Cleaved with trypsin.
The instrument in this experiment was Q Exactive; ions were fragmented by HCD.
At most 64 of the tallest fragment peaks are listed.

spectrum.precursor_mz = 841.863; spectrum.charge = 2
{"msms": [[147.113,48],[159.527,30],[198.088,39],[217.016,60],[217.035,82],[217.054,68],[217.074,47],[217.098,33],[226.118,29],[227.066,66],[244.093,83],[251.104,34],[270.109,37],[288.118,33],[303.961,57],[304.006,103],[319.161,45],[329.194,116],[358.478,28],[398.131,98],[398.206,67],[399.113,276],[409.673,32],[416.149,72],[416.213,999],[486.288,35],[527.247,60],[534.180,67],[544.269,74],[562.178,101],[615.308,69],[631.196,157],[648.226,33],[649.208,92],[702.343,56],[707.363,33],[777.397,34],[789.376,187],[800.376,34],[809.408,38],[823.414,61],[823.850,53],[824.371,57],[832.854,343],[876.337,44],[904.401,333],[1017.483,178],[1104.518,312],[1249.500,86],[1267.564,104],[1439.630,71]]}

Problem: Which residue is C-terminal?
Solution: Lysine [K].

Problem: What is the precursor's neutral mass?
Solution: That works out to 1681.711 Da: (m/z − 1.00728) × 2.

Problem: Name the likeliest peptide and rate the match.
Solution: QDGDYSLDSSAQPGDK, 0.99

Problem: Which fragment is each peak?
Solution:
- y1, 147.113
- internal QP, 226.118
- b2-NH3, 227.066
- b2, 244.093
- internal YS, 251.104
- internal PGD, 270.109
- y3, 319.161
- b4-H2O, 398.131
- y4-H2O, 398.206
- b4-NH3, 399.113
- y4, 416.213
- y5-NH3, 527.247
- y5, 544.269
- b5-NH3, 562.178
- y6, 615.308
- b6-H2O, 648.226
- b6-NH3, 649.208
- y7, 702.343
- y8, 789.376
- p-H2O²⁺, 832.854
- b8-H2O, 876.337
- y9, 904.401
- y10, 1017.483
- y11, 1104.518
- b12-H2O, 1249.500
- y14, 1439.630

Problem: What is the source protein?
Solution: 2-oxoadipate dehydrogenase complex component E1 (DHTKD1, A0A3Q1M6S6), residues 310 to 325.

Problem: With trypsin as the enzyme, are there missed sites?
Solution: No.

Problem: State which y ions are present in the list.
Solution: y1, y3, y4, y5, y6, y7, y8, y9, y10, y11 and y14.